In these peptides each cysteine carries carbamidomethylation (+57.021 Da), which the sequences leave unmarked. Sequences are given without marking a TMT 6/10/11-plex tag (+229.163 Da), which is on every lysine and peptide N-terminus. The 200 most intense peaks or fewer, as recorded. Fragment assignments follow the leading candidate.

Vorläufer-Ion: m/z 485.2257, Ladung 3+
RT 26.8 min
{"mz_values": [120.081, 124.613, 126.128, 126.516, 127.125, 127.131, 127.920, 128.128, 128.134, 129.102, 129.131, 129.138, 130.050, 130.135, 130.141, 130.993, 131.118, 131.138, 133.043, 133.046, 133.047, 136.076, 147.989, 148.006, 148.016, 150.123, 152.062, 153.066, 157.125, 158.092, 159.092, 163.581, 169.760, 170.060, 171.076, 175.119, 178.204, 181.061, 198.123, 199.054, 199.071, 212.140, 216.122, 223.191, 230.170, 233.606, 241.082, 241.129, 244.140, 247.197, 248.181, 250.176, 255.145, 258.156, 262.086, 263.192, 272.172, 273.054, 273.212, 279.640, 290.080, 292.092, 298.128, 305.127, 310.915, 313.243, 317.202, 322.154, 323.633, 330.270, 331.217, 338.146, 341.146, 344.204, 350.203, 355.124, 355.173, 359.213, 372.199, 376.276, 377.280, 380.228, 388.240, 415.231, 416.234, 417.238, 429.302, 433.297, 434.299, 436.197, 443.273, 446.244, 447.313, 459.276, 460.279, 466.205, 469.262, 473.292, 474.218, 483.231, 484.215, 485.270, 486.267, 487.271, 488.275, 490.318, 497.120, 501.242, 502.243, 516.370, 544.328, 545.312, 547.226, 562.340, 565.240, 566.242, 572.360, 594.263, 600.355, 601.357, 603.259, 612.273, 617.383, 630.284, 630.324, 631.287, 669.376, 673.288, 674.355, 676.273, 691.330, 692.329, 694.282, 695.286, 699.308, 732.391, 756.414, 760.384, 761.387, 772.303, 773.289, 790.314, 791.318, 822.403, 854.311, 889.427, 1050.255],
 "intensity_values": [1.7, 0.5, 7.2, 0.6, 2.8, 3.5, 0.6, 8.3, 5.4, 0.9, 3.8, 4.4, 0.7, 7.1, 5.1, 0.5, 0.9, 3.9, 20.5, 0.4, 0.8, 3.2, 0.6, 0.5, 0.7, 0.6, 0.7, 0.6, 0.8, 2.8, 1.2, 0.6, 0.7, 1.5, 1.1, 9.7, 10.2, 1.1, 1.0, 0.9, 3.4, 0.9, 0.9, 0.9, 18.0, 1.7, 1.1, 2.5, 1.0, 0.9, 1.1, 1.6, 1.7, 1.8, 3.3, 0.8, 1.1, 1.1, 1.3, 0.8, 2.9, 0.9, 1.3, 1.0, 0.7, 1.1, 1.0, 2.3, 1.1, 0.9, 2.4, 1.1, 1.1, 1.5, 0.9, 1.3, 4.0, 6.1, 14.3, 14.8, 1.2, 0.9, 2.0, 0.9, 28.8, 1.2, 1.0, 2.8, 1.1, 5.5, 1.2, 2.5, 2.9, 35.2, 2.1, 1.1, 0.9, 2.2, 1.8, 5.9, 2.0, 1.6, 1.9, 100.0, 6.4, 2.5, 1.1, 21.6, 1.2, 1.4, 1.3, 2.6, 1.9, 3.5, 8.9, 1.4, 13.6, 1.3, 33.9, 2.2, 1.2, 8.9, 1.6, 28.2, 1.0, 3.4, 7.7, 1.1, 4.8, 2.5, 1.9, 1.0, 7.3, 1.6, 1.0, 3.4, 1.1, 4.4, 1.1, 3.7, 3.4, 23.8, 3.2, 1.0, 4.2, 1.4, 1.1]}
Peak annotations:
- reporter ion, 126.13
- reporter ion, 127.13
- reporter ion, 127.13
- reporter ion, 128.13
- reporter ion, 128.13
- reporter ion, 129.13
- reporter ion, 129.14
- reporter ion, 130.14
- reporter ion, 130.14
- reporter ion, 131.14
- imm C(cam), 133.04
- y1-NH3, 158.09
- y1, 175.12
- tag ion, 230.17
- y2-CH4SO, 258.16
- internal-NM(ox), 262.09
- internal-CE, 290.08
- y2-NH3, 305.13
- y2, 322.15
- a1, 331.22
- b1, 359.21
- y3-CH4SO, 372.20
- a2, 388.24
- b2, 416.23
- b2 isotope, 417.24
- y3, 436.20
- a3, 459.28
- a3 isotope, 460.28
- b3-H2O, 469.26
- b3, 487.27
- b3 isotope, 488.28
- y4-CH4SO, 501.24
- y4-CH4SO isotope, 502.24
- y4-H2O, 547.23
- y4, 565.24
- y4 isotope, 566.24
- a4, 572.36
- b4, 600.36
- b4 isotope, 601.36
- y5-CH4SO, 630.28
- y5-CH4SO isotope, 631.29
- y5-H2O, 676.27
- y5, 694.28
- y5 isotope, 695.29
- a5, 732.39
- b5, 760.38
- b5 isotope, 761.39
- y6-CH4SO, 790.31
- y6-CH4SO isotope, 791.32
- y6, 854.31
- b6, 889.43
Proposed peptide: EGALCEENM(ox)R
How sure: almost certain, 99%
Other contenders: none close
Elemental formula: C54[13C]4H97N16[15N]O22S2 | Theoretical neutral mass: 1452.6540 Da | Matched intensity: 74% | Bond coverage: 9 of 9 | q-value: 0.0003 | Source protein: Elongation factor 2 (Eef2, P58252) | Location: 689-698

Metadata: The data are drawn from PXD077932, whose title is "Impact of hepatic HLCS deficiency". The material is from Mus musculus. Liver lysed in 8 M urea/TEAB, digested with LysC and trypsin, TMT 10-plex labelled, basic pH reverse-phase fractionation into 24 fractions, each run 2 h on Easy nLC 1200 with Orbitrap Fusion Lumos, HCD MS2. Experimental condition: run type: fraction series; material: liver; genotype: Hlcs floxed; time: 24 h fasted; tmt mix: eGFP-injected control and iCre-injected Hlcs liver knockout; fraction: 16. The enzyme used for digestion was trypsin. The fragmentation method was HCD, and the measurements were made on Orbitrap Fusion Lumos.